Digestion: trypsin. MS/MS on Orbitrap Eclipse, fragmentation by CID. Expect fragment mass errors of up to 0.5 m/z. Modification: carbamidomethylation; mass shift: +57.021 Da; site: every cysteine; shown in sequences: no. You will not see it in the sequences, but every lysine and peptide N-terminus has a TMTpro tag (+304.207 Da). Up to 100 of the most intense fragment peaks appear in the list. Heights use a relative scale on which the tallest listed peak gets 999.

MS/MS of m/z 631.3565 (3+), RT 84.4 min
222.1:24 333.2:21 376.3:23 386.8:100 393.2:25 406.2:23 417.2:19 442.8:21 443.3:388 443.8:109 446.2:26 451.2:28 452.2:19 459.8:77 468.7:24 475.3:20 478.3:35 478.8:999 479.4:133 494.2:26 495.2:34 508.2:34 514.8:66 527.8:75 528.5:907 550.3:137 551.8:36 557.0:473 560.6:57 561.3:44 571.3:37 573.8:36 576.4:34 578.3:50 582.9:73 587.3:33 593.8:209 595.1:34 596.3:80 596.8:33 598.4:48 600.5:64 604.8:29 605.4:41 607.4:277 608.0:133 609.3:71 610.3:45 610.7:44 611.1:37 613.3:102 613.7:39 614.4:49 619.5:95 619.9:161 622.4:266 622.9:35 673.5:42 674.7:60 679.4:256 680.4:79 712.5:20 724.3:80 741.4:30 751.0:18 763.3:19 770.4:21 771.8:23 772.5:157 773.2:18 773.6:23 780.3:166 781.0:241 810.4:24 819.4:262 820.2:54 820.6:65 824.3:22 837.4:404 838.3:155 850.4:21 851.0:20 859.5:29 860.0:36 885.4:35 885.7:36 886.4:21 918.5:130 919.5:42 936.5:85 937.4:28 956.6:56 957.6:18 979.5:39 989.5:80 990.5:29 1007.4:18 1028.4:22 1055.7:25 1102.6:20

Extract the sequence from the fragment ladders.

From precursor m/z 631.3565 and charge 3+, the neutral mass comes to 1891.048 Da.

y series from the C-terminal end, starting value H2O + H+ (19.018):
y ion 393.2: +374.2 = a gap, not read here
y ion 508.2: +115.0 = D
y ion 622.4: +114.2 = N
y ion 679.4: +57.0 = G
y ion 780.3: +100.9 = T
y ion 837.4: +57.1 = G
y ion 936.5: +99.1 = V
y ion 1007.4: +70.9 = A
Last y -> MH+ (whole peptide): 884.7 = a gap, not read here

Series: b; read from: N-terminus; start: a proton (1.007):
b1 406.2: +405.2 = T with the terminal +304.21
b ion 673.5: +267.3 = a gap, not read here
b ion 772.5: +99.0 = V
b ion 956.6: +184.1 = a gap, perhaps A + L/I, or P + S
b ion 1055.7: +99.1 = V

The complement of y 1007.4 lies 113.2 from b 772.5: L/I

That gives T[267.3]VLAVGTGND[374.2]; these steps do not settle the rest. Any L could be I.

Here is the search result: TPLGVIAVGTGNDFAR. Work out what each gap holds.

Gap 267.3 -> PLG (267.158)
Gap 374.2 -> FAR (374.207)
Total: 1891.049 Da calculated, 1891.048 Da from the precursor.

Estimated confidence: almost certain, 99%
Assigned peaks: b5²⁺ at 386.8 | y3 at 393.2 | b1 at 406.2 | b6²⁺ at 443.3 | a2 at 475.3 | b7²⁺ at 478.8 | y4 at 508.2 | b8²⁺ at 528.5 | b9²⁺ at 557.0 | b10²⁺ at 607.4 | y5 at 622.4 | b4 at 673.5 | y6 at 679.4 | y6 iso1 at 680.4 | b5 at 772.5 | y7 at 780.3 | y8-H2O at 819.4 | y8 at 837.4 | y8 iso1 at 838.3 | y9-H2O at 918.5 | y9 at 936.5 | y9 iso1 at 937.4 | b7 at 956.6 | b7 iso1 at 957.6 | y10 at 1007.4 | b8 at 1055.7